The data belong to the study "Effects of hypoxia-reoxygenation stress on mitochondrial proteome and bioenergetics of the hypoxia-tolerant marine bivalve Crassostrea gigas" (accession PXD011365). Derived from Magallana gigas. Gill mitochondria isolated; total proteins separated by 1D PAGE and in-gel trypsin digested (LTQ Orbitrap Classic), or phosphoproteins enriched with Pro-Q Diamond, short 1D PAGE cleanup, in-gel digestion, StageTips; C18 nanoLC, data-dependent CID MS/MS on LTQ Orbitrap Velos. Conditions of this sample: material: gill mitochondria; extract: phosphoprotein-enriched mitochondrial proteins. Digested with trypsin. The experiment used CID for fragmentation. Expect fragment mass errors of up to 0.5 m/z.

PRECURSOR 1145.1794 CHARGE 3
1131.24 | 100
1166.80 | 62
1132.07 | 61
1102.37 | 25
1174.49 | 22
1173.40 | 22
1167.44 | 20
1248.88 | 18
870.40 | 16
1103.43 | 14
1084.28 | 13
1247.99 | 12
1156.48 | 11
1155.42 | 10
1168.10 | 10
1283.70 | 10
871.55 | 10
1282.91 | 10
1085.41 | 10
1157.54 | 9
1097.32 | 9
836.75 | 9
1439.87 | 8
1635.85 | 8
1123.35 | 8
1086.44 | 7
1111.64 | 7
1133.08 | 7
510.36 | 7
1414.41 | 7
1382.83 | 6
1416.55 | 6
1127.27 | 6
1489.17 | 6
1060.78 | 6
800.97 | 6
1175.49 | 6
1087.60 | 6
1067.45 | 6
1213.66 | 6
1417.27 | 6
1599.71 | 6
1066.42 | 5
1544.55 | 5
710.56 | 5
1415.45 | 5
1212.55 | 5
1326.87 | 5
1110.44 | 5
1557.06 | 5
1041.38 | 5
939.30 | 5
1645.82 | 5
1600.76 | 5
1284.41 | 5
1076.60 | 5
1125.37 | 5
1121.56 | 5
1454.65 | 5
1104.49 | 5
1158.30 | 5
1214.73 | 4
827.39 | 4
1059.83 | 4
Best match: SSWVM(+15.99)TC(+57.02)AYAPSGSYVAC(+57.02)GGLDNIC(+57.02)SIYSLK
Certainty: strong, 90%
Molecular formula: C148H225N37O49S4; Intensity explained: 50%; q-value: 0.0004; Protein's organism: Magallana gigas; Observed mass: 3432.516 Da
Peak identities: y4 510.36, y7 870.40, y9 1097.32, y10 1212.55, y14 1599.71, y21^2 1131.24, y22^2 1166.80, y23^2 1247.99, y24^2 1283.70, b8 939.30, b9 1102.37, b10 1173.40, b21^2 1111.64, b24^2 1282.91, b9-H2O 1084.28, b10-H2O 1155.42, y7 M+1 871.55, b9-H2O M+1 1085.41, b9 M+1 1103.43, y14 M+1 1600.76